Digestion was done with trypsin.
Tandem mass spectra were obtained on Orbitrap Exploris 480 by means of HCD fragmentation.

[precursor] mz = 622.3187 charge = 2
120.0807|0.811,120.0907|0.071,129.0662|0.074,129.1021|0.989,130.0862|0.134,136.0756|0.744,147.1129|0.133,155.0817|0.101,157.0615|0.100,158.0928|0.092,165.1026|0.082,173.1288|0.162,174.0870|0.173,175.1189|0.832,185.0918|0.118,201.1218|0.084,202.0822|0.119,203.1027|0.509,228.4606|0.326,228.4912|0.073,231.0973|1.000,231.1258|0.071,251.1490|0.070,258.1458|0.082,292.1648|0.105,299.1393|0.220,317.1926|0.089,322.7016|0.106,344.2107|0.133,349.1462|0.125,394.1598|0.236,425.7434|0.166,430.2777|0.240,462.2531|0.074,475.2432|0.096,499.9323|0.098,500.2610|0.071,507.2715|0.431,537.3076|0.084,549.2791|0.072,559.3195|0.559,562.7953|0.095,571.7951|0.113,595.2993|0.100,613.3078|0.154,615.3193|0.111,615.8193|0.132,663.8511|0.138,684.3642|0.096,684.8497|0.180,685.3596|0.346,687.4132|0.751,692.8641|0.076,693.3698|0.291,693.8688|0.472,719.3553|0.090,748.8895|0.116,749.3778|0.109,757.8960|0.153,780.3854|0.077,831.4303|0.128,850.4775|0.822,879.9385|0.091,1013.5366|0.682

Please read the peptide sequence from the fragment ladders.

For precursor m/z 622.3187 and charge 2+: neutral mass 1242.623 Da.

Series: y; read from: C-terminus; start: water plus a proton (19.018):
y1 175.1189: +156.1011 = R
y3 317.1926: +142.0737 = possibly A + A
y4 430.2777: +113.0851 = L/I
y5 559.3195: +129.0418 = E
y6 687.4132: +128.0937 = K
y7 850.4775: +163.0643 = Y
y8 1013.5366: +163.0591 = Y
Step from the final y ion to the whole peptide (MH+): 230.09 = perhaps E + T, or M + V (order unknown)

From the N-terminus, the b series, with one proton (1.007) as its origin:
b2 231.0973: +230.0900 = perhaps E + T, or M + V (order unknown)
b3 394.1598: +163.0625 = Y

Partial sequence: [230.0900 Da]YYKEL[142.0737 Da]R. Leu and Ile weigh the same, so both are written L.

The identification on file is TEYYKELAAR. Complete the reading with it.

230.0900 = TE (calculated 230.090)
142.0737 = AA (calculated 142.074)
The peptide's calculated mass is 1242.624 Da.

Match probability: 99%
Ions assigned: 136.0756 = imm Y | 158.0928 = y(1)-NH3 | 175.1189 = y(1) | 203.1027 = a(2) | 231.0973 = b(2) | 258.1458 = internal KE | 292.1648 = internal YK | 317.1926 = y(3) | 344.2107 = y(6)(2+) | 394.1598 = b(3) | 425.7434 = y(7)(2+) | 430.2777 = y(4) | 507.2715 = y(8)(2+) | 559.3195 = y(5) | 562.7953 = y(9)-H2O(2+) | 571.7951 = y(9)(2+) | 613.3078 = precursor-H2O(2+) | 687.4132 = y(6) | 850.4775 = y(7) | 1013.5366 = y(8)